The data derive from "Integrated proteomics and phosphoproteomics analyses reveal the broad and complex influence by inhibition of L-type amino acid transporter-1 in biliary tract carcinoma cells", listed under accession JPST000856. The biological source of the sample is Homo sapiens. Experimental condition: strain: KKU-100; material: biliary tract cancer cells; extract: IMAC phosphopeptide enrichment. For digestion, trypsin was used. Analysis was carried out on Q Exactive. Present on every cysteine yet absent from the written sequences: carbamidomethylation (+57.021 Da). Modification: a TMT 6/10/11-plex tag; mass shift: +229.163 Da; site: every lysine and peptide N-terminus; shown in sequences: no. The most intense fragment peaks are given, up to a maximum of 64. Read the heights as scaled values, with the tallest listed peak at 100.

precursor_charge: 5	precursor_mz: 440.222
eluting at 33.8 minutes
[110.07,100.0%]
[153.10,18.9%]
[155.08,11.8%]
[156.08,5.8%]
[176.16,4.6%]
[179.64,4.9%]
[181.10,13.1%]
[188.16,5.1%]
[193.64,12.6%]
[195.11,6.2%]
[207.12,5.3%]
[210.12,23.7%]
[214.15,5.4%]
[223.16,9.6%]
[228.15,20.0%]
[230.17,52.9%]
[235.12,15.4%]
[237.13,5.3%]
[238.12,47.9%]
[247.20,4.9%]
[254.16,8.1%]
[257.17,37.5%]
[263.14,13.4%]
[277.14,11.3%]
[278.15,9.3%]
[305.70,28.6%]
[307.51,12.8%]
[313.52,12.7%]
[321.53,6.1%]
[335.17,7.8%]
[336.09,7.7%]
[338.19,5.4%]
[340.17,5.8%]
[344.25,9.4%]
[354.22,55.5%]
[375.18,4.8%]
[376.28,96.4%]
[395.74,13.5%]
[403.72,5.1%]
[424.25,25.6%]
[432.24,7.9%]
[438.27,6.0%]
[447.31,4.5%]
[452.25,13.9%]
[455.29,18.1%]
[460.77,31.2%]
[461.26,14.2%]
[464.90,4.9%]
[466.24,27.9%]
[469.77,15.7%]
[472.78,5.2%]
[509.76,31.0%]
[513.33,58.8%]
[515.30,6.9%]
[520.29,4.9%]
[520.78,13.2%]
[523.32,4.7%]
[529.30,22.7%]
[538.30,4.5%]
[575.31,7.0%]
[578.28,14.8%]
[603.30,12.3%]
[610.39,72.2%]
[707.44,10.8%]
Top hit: RS(ph)PRPDHPGT(ph)PPHK
Match probability: 99%
Mods: phosphorylation on S2 and phosphorylation on T10 | Calculated mass: 2196.0760 Da | Explained intensity: 71% | Bonds covered: 9 of 13 | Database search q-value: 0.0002 | Species: Homo sapiens | Neutral mass: 2196.074 Da | Residues whose order the peaks leave open: P3-R4, P5-D6, P8-T10
Fragment matches:
| m/z | ion |
|---|---|
| 110.07 | immonium H |
| 155.08 | int PG |
| 193.64 | b1 2+ |
| 195.11 | int PP |
| 207.12 | int HP-CO |
| 228.15 | b2-H3PO4 2+ |
| 230.17 | tag ion |
| 235.12 | int HP |
| 254.16 | int PR |
| 257.17 | y2 2+ |
| 277.14 | b2 2+ |
| 305.70 | y3 2+ |
| 336.09 | int PGT(ph) |
| 340.17 | b6 3+ |
| 354.22 | y4 2+ |
| 376.28 | y1 |
| 395.74 | y5-H3PO4 2+ |
| 403.72 | b4 2+ |
| 424.25 | y6-H3PO4 2+ |
| 455.29 | b2-H3PO4 |
| 460.77 | b6-H3PO4 2+ |
| 466.24 | int PRPD |
| 472.78 | y7-H3PO4 2+ |
| 509.76 | b6 2+ |
| 513.33 | y2 |
| 529.30 | b7-H3PO4 2+ |
| 578.28 | b7 2+ |
| 603.30 | int PRPDH |
| 610.39 | y3 |
| 707.44 | y4 |